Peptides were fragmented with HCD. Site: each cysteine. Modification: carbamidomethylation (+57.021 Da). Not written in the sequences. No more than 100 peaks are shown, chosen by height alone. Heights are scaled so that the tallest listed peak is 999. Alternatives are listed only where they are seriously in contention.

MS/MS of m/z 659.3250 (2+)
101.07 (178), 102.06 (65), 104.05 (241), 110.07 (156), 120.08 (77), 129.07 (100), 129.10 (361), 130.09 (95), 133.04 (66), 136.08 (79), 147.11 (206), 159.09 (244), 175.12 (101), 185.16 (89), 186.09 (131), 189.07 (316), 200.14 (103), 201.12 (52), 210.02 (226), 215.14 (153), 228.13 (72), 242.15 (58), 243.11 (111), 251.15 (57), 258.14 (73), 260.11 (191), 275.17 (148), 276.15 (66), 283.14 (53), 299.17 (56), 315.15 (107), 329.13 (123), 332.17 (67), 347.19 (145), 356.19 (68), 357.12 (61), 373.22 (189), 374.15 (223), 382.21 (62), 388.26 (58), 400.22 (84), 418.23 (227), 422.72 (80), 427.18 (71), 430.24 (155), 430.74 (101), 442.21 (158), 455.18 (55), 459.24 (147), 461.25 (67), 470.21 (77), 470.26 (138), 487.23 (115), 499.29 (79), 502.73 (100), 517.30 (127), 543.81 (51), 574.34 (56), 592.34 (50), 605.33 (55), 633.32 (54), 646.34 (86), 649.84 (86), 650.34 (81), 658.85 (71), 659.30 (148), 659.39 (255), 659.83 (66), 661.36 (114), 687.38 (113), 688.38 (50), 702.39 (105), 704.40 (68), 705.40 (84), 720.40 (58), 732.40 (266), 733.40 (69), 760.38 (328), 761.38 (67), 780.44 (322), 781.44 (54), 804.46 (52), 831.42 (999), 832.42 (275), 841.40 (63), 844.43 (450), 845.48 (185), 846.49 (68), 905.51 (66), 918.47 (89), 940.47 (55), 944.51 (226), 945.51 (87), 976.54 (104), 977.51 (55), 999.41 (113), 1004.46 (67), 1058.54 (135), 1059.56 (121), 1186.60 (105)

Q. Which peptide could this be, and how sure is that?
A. MGANIANEVAAEK [99%]

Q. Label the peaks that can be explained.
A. y(8) 831.42; y(1)-H2O 129.10; y(7) 760.38; b(2) 189.07; y(8) iso1 832.42; imm(M) 104.05; y(4) 418.23; y(9) 944.51; b(4) 374.15; y(1) 147.11; b(3) 260.11; a(5) 459.24; y(3) 347.19; y(10) 1058.54; y(5) 517.30; b(5) 487.23; int. GAN 243.11; y(12) 1186.60; y(1)-NH3 130.09; y(9) iso1 945.51; y(6) 646.34; y(4)-H2O 400.22; y(5)-H2O 499.29; b(5)-NH3 470.21; y(2)-H2O 258.14; int. GANI 356.19; y(7) iso1 761.38; y(2) 276.15; imm(E) 102.06; b(4)-NH3 357.12; int. VAA 242.15; int. ANI 299.17

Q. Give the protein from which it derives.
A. Glycerol-3-phosphate dehydrogenase 1-like protein (GPD1L, Q8N335), residues 150 to 162.

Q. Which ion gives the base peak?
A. m/z 831.42 is labelled y(8), which refers to the last 8 residues (ANEVAAEK), charge 1+.

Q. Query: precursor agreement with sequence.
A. With a calculated m/z of 659.3270, the error comes to -3.0 ppm.

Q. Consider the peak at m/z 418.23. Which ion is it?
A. The peak at m/z 418.23 belongs to y(4), i.e. the last 4 residues (AAEK), charge 1+.